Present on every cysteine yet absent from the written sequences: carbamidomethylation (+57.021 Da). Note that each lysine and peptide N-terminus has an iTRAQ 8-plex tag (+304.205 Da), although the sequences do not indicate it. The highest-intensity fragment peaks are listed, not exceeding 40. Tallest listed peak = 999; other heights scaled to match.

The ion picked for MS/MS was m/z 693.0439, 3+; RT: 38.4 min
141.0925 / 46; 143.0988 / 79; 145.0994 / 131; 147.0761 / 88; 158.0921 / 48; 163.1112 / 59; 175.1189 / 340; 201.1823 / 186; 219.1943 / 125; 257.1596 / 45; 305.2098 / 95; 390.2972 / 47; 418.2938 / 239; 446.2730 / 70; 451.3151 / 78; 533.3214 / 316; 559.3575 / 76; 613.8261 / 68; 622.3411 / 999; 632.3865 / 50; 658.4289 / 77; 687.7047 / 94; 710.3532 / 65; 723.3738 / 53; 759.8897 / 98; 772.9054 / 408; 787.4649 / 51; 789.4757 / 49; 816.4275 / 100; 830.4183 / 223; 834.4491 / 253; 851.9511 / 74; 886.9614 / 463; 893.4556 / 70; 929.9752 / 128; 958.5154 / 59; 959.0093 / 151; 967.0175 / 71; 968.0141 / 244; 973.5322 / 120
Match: IDVSN(+0.98)NRGEEVLATVR (prob. 99%)
Mods: deamidation on N5 | Mass error: -0.9 ppm | Share of listed intensity explained: 66% | Backbone bonds with an ion: 11 of 15 | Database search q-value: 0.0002 | Precursor neutral mass: 2076.110 Da
Fragment annotation:
* 622.34 = y11 2+
* 772.91 = y14 2+
* 175.12 = y1
* 533.32 = b2
* 834.45 = b5
* 418.29 = b1
* 830.42 = y15 2+
* 973.53 = y9
* 816.43 = b12 2+
* 759.89 = b11 2+
* 305.21 = intact tag
* 658.43 = y6
* 559.36 = y5
* 851.95 = b13 2+
* 446.27 = y4
* 893.46 = b14-H2O 2+
* 613.83 = y11-NH3 2+
* 710.35 = b10 2+
* 723.37 = y13 2+
* 787.46 = y7
* 632.39 = b3
* 158.09 = y1-NH3
* 390.30 = a1
* 257.16 = y2-NH3

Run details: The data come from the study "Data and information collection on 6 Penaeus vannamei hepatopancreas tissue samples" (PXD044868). The sample was prepared from Penaeus vannamei. Digested with trypsin. The measurements were made on Q Exactive HF.